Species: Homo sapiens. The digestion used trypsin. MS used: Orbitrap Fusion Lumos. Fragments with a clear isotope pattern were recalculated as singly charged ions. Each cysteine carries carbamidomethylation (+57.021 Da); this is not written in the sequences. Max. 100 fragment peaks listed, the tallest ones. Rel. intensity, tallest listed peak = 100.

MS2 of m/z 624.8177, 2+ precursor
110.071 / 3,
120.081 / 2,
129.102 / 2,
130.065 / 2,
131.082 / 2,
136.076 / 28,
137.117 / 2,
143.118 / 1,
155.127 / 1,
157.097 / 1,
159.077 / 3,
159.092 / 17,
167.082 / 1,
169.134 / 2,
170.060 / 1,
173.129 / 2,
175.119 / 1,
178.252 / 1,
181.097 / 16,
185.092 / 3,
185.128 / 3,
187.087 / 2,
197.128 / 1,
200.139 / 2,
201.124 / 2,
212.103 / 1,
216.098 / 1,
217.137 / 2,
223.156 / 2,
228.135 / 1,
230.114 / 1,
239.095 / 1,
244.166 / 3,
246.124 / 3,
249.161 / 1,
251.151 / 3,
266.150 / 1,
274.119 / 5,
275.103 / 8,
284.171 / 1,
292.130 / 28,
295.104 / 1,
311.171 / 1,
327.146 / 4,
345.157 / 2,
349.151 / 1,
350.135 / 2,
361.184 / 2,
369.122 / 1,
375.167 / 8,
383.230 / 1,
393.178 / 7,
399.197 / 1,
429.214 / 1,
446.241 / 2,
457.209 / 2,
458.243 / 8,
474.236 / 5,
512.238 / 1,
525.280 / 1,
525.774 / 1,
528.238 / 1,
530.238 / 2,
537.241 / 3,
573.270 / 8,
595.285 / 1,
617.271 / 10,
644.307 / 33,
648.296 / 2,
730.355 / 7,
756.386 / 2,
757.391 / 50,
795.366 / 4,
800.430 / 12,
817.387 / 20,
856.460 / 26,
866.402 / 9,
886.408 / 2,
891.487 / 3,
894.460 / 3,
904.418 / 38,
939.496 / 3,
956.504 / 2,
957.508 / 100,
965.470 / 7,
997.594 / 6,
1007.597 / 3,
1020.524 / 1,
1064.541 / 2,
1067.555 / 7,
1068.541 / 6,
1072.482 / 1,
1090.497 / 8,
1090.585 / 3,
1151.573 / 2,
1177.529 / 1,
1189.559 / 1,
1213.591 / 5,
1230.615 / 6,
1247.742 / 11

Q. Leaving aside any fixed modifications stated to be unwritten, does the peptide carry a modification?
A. Yes, it bears a heavy SILAC label on R10.

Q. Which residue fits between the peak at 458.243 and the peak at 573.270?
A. Observed 115.027, residue mass 115.027, matched to aspartate (D).

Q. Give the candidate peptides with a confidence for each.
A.
1. YQTVIADICR[Label:13C(6)15N(4)] [near certain]

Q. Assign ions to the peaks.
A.
  136.08 imm. Y
  173.13 int(TV-CO)
  185.13 y1
  201.12 int(TV)
  212.10 int(QT-H2O)
  230.11 int(QT)
  274.12 b2-H2O
  275.10 b2-NH3
  292.13 b2
  327.15 y2-H2O
  345.16 y2
  375.17 b3-H2O
  393.18 b3
  458.24 y3
  474.24 b4-H2O
  573.27 y4
  644.31 y5
  757.39 y6
  856.46 y7
  939.50 y8-H2O
  957.51 y8
  1067.56 y9-H2O
  1068.54 y9-NH3